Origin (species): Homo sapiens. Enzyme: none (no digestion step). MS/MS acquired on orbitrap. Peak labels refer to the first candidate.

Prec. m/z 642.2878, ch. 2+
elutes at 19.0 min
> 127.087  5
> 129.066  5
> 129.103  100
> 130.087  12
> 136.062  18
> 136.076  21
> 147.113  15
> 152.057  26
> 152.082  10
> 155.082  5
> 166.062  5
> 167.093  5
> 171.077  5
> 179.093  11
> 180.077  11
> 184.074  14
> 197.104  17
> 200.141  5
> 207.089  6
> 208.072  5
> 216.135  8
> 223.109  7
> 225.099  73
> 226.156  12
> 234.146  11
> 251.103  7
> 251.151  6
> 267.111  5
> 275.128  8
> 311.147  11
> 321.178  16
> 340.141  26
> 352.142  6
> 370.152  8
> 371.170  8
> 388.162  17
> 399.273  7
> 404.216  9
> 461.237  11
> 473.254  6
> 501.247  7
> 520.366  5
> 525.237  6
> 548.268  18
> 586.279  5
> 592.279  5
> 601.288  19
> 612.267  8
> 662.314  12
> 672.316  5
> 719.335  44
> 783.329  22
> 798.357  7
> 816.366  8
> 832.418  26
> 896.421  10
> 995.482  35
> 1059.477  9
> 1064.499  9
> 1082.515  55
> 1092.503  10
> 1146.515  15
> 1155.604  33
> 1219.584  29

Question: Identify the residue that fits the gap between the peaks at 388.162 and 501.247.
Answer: The spacing comes out at 113.085. That corresponds to leucine or isoleucine (L/I), residue mass 113.084.

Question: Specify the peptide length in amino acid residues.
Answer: Length: 12 residues.

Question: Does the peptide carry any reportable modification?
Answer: Yep: oxidation on M9.

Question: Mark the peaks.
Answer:
147.113 → y1 +K
234.146 → y2 +S
321.178 → y3 +S
525.237 → y5 +GM[+15.9949]
612.267 → y6 +S
783.329 → y8 +GN
896.421 → y9 +I
1059.477 → y10 +Y
1146.515 → y11 +S
225.099 → b2 +HS
388.162 → b3 +Y
501.247 → b4 +I
672.316 → b6 +GN
816.366 → b8 +SG
129.103 → y1-H2O
130.087 → y1-NH3
216.135 → y2-H2O
404.216 → y4-CH4SO
461.237 → y5-CH4SO
548.268 → y6-CH4SO
662.314 → y7-CH4SO
719.335 → y8-CH4SO
832.418 → y9-CH4SO
995.482 → y10-CH4SO
1082.515 → y11-CH4SO
207.089 → b2-H2O
370.152 → b3-H2O
371.170 → b7-H2O++
798.357 → b8-H2O
197.104 → a2
473.254 → a4
136.076 → immonium Y

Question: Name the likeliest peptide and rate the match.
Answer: HSYIGNSGM[+15.9949]SSK
Chance of being right: 99%

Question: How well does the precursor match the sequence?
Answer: The calculated value is m/z 642.2879, and the resulting error is -0.1 ppm.